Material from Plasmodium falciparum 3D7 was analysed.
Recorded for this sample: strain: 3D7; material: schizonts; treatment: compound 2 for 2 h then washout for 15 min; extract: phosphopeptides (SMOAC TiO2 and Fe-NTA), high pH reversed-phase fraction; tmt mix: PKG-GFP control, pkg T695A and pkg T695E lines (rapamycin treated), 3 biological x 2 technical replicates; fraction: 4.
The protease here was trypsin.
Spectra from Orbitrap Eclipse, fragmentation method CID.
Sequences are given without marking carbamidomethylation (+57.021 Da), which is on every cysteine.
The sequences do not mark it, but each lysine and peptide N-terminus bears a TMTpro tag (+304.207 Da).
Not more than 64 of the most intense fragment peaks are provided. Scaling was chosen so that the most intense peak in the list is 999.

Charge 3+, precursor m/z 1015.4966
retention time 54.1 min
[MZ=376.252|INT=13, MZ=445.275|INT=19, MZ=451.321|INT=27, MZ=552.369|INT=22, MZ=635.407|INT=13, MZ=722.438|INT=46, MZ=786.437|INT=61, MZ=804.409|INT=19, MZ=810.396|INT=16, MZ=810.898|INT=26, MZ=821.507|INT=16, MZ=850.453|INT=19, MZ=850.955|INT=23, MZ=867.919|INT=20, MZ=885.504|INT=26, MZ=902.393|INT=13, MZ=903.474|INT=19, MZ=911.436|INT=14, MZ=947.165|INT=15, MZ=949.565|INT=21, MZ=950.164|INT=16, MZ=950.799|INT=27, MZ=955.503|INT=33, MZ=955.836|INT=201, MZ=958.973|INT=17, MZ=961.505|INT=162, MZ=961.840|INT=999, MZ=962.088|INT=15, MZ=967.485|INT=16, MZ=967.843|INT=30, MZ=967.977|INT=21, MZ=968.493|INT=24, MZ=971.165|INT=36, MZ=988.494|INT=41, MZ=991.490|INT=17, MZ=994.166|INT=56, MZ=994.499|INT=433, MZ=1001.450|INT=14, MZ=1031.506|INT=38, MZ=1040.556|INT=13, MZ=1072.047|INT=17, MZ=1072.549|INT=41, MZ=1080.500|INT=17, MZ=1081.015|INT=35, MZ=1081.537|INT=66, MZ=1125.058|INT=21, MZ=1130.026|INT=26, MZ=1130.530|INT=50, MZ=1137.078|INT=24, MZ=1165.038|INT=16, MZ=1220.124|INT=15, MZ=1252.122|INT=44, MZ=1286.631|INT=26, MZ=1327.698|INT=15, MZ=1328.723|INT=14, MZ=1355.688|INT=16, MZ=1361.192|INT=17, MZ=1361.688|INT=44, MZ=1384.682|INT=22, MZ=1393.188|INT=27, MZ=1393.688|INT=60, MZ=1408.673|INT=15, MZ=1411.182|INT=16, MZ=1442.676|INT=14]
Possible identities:
1. AS(ph)TEEVSQERSENSIQVSM(ox)TK, probability 70%
2. AST(ph)EEVSQERSENSIQVSM(ox)TK, probability 20%
From protein: Endonuclease ALBA3 (ALBA3, Q8IJX8) | Residues: 2-22 | Precursor neutral mass: 3043.468 Da
Labelled peaks, taking the likeliest candidate:
mz,ion
376.252,b1
445.275,b2-H3PO4
451.321,y1
552.369,y2
635.407,y3-CH4SO
722.438,y4-CH4SO
786.437,y4
804.409,b5-H3PO4
810.396,b12-H3PO4^2
810.898,b12-H3PO4^2 iso1
821.507,y5-CH4SO
850.453,y12^2
850.955,y12^2 iso1
885.504,y5
902.393,b5
903.474,b6-H3PO4
949.565,y6-CH4SO
967.485,b15-H3PO4^2
994.166,prec-CH4SO^3
1001.450,b6
1031.506,b16-H3PO4^2
1072.047,y16^2
1072.549,y16^2 iso1
1080.500,b16^2
1130.026,b17^2
1130.530,b17^2 iso1
1165.038,b18-NH3^2